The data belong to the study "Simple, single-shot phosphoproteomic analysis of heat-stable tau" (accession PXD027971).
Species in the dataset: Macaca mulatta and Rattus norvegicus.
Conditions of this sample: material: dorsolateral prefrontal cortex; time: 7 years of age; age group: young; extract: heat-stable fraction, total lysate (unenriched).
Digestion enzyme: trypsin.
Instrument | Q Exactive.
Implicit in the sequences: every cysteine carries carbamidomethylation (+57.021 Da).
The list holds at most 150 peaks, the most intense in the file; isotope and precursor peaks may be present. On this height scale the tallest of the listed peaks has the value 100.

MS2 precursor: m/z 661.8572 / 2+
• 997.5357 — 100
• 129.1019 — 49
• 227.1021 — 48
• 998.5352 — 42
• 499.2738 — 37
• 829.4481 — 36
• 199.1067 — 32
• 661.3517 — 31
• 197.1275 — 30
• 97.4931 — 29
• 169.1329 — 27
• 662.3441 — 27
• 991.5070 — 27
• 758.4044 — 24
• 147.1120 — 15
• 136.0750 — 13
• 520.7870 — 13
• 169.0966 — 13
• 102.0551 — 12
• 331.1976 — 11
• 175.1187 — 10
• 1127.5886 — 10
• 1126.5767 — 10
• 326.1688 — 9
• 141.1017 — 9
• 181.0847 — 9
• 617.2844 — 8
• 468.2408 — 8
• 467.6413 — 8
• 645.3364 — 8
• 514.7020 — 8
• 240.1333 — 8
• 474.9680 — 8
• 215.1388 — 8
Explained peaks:
ion	m/z
y_1+ +R	175.1187
y_5+	645.3364
y_6+ +L	758.4044
y_7+ +A	829.4481
y_9+ +PA	997.5357
y_9++	499.2738
y_10+ +E	1126.5767
b_2+ +VP	197.1275
b_3+ +E	326.1688
a_2+	169.1329
int. PA-CO	141.1017
int. PA	169.0966
int. PE-CO	199.1067
int. PE	227.1021
int. PAA	240.1333
int. PAALD	468.2408
E immonium	102.0551
y_9+ isotope	998.5352
y_10+ isotope	1127.5886
First choice: VPEPAALDQVQR, very strong, 99%
Monoisotopic mass: 1321.6990 Da
Precursor mass error: +0.6 ppm
Intensity explained: 64%
Backbone bonds with an ion: 6 of 11
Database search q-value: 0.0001
Protein: NAC alpha domain containing (NACAD, A0A1D5RG26)
Residues: 1028-1039
Species: Macaca mulatta
Stretches of unproven order: V1-P2, P4-A5, D8-Q11